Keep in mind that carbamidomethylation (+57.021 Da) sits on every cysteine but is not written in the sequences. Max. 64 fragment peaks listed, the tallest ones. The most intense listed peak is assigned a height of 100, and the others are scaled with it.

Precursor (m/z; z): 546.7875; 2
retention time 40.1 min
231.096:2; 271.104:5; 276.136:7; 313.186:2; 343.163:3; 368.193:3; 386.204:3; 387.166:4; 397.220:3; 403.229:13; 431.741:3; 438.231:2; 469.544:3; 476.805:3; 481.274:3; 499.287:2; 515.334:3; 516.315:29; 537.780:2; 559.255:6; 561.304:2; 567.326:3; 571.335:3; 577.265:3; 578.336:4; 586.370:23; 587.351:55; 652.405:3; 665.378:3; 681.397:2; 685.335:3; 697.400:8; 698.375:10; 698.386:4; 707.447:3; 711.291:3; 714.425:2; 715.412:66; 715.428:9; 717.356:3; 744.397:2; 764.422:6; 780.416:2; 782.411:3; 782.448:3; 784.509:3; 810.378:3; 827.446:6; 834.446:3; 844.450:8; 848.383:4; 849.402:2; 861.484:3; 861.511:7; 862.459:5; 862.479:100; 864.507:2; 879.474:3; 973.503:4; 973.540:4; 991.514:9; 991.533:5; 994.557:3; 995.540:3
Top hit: TEFQALLN[+0.9840]R (probable, 95%)
Bonds covered: 6 of 8
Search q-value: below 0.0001
Order not fixed by the main ion series: L7-R9
Explained peaks: b2 at 231.096, FQ internal at 276.136, QAL internal at 313.186, y3-NH3 at 386.204, y3 at 403.229, y7(2+) at 431.741, y4-NH3 at 499.287, y4 at 516.315, precursor-H2O(2+) at 537.780, b5-H2O at 559.255, b5 at 577.265, y5 at 587.351, y6-NH3 at 698.386, y6 at 715.412, y7 at 862.479, y8-H2O at 973.503, y8 at 991.514

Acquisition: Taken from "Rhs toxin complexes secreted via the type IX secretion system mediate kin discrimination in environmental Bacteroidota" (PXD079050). The sample comes from Chryseobacterium nematophagum. Experimental condition: material: culture supernatant (secreted proteins); genotype: wild type; time: overnight culture; extract: TCA precipitation. Proteins were cut into peptides with trypsin. Mass spectrometer: timsTOF HT.